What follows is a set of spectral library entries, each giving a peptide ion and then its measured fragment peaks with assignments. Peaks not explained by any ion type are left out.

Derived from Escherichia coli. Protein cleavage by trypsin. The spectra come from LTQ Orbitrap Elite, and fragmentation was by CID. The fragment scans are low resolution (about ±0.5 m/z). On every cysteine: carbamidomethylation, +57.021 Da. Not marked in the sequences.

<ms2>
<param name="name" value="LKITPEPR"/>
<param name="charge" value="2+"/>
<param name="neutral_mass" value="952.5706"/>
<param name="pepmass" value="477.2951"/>
<data>
  <p MZ="712.3" intensity="100" annotation="y6"/>
  <p MZ="272.0" intensity="70" annotation="y2"/>
  <p MZ="242.0" intensity="68" annotation="b2"/>
  <p MZ="599.3" intensity="41" annotation="y5"/>
  <p MZ="498.2" intensity="37" annotation="y4"/>
  <p MZ="713.3" intensity="35" annotation="y6 isotope"/>
  <p MZ="174.9" intensity="30" annotation="y1"/>
  <p MZ="355.2" intensity="22" annotation="b3"/>
  <p MZ="682.3" intensity="17" annotation="b6"/>
  <p MZ="600.3" intensity="12" annotation="y5 isotope"/>
  <p MZ="456.2" intensity="12" annotation="b4"/>
  <p MZ="338.1" intensity="8" annotation="b3-17"/>
  <p MZ="499.1" intensity="8" annotation="y4 isotope"/>
  <p MZ="255.0" intensity="6" annotation="y2-17"/>
  <p MZ="225.0" intensity="6" annotation="b2-17"/>
  <p MZ="356.3" intensity="6" annotation="b3 isotope"/>
</data>
</ms2>
Reliability: almost certain, 99%

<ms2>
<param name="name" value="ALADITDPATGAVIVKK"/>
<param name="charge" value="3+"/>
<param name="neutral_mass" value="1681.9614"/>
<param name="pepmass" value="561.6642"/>
<data>
  <p MZ="749.9" intensity="100" annotation="y15^2"/>
  <p MZ="184.9" intensity="88" annotation="b2"/>
  <p MZ="371.1" intensity="46" annotation="b4"/>
  <p MZ="484.2" intensity="45" annotation="b5"/>
  <p MZ="600.5" intensity="38" annotation="y12^2"/>
  <p MZ="256.0" intensity="35" annotation="b3"/>
  <p MZ="714.5" intensity="34" annotation="y7 or y14^2"/>
  <p MZ="656.9" intensity="26" annotation="y13^2"/>
  <p MZ="258.0" intensity="22" annotation="y2-17"/>
  <p MZ="655.8" intensity="16" annotation="b14^2"/>
  <p MZ="456.3" intensity="15" annotation="a5"/>
  <p MZ="438.3" intensity="12" annotation="y13^3"/>
  <p MZ="372.2" intensity="7" annotation="b4 isotope"/>
  <p MZ="492.4" intensity="7" annotation="y10^2"/>
  <p MZ="487.2" intensity="6" annotation="y4"/>
  <p MZ="374.3" intensity="5" annotation="y3"/>
  <p MZ="585.2" intensity="5" annotation="b6"/>
  <p MZ="550.0" intensity="4" annotation="y11^2"/>
  <p MZ="704.8" intensity="4" annotation="b15^2"/>
</data>
</ms2>
Reliability: almost certain, 99%

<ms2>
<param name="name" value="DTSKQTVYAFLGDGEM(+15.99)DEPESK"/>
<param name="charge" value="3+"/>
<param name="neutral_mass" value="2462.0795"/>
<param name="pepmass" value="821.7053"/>
<data>
  <p MZ="460.1" intensity="100" annotation="y4"/>
  <p MZ="1002.6" intensity="58" annotation="b18^2"/>
  <p MZ="760.1" intensity="27" annotation="b7"/>
  <p MZ="1209.3" intensity="18" annotation="y11"/>
  <p MZ="994.4" intensity="15" annotation="b9"/>
  <p MZ="1254.4" intensity="15" annotation="b11"/>
  <p MZ="461.0" intensity="12" annotation="y4 isotope"/>
  <p MZ="1037.5" intensity="10" annotation="y9"/>
  <p MZ="605.0" intensity="9" annotation="y11^2"/>
  <p MZ="1210.5" intensity="9" annotation="y11 isotope"/>
  <p MZ="589.1" intensity="7" annotation="y5"/>
  <p MZ="432.3" intensity="6" annotation="b4"/>
  <p MZ="661.3" intensity="6" annotation="b6"/>
  <p MZ="560.1" intensity="4" annotation="b5"/>
  <p MZ="851.2" intensity="4" annotation="y7"/>
</data>
</ms2>
Reliability: almost certain, 99%

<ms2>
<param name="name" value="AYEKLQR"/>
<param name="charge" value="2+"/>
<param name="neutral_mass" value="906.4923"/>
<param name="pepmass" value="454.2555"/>
<data>
  <p MZ="206.9" intensity="100" annotation="a2"/>
  <p MZ="416.2" intensity="74" annotation="y3"/>
  <p MZ="544.2" intensity="69" annotation="y4"/>
  <p MZ="673.3" intensity="58" annotation="y5"/>
  <p MZ="135.9" intensity="47" annotation="imm(Y)"/>
  <p MZ="235.0" intensity="36" annotation="b2"/>
  <p MZ="174.9" intensity="30" annotation="y1"/>
  <p MZ="303.0" intensity="27" annotation="y2"/>
  <p MZ="674.2" intensity="24" annotation="y5 isotope"/>
  <p MZ="545.4" intensity="15" annotation="y4 isotope"/>
  <p MZ="417.1" intensity="14" annotation="y3 isotope"/>
  <p MZ="364.0" intensity="10" annotation="b3"/>
  <p MZ="418.7" intensity="10" annotation="y6^2"/>
  <p MZ="337.1" intensity="9" annotation="y5^2"/>
  <p MZ="733.3" intensity="6" annotation="b6"/>
  <p MZ="656.3" intensity="6" annotation="y5-17"/>
  <p MZ="605.2" intensity="5" annotation="b5"/>
</data>
</ms2>
Reliability: almost certain, 99%

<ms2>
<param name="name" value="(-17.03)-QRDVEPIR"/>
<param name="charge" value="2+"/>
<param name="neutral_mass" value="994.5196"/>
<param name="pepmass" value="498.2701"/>
<data>
  <p MZ="385.1" intensity="100" annotation="y3"/>
  <p MZ="175.0" intensity="63" annotation="y1"/>
  <p MZ="611.2" intensity="58" annotation="b5"/>
  <p MZ="383.1" intensity="29" annotation="b3"/>
  <p MZ="613.3" intensity="23" annotation="y5"/>
  <p MZ="821.3" intensity="22" annotation="b7"/>
  <p MZ="268.0" intensity="20" annotation="b2"/>
  <p MZ="386.1" intensity="17" annotation="y3 isotope"/>
  <p MZ="366.0" intensity="17" annotation="b3-17"/>
  <p MZ="612.2" intensity="17" annotation="b5 isotope"/>
  <p MZ="514.2" intensity="14" annotation="y4"/>
  <p MZ="728.3" intensity="14" annotation="y6"/>
  <p MZ="729.5" intensity="8" annotation="y6 isotope"/>
  <p MZ="793.3" intensity="8" annotation="a7"/>
  <p MZ="822.3" intensity="7" annotation="b7 isotope"/>
  <p MZ="240.1" intensity="7" annotation="a2"/>
  <p MZ="710.3" intensity="6" annotation="y6-18"/>
  <p MZ="384.1" intensity="6" annotation="b3 isotope"/>
  <p MZ="288.2" intensity="5" annotation="y2"/>
  <p MZ="515.1" intensity="5" annotation="y4 isotope"/>
</data>
</ms2>
Reliability: almost certain, 99%